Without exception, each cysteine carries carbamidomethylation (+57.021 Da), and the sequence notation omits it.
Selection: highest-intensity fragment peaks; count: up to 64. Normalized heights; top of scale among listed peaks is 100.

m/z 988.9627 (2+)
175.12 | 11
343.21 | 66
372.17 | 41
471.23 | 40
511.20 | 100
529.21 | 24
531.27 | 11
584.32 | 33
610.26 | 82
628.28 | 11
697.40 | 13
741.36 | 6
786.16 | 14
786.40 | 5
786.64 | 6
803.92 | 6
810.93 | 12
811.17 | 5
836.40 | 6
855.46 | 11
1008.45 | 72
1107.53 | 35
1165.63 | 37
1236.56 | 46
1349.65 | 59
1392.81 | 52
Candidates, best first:
#1 CN(-17.03)GLTVLEVGDSAFGMPAR (0.70)
#2 something else (0.30)
Measured neutral mass: 1975.911 Da
Fragment ions: y1 175.12 | y3 343.21 | y5 531.27 | y8 836.40 | y10 1008.45 | y11 1107.53 | y12 1236.56 | y13 1349.65 | b5 529.21 | b6 628.28 | b7 741.36 | b5-H2O 511.20 | b6-H2O 610.26

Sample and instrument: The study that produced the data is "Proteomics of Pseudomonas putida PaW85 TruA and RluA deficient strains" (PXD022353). The biological source of the sample is Pseudomonas putida KT2440. Proteolysis: trypsin. The instrument used was LTQ Orbitrap XL.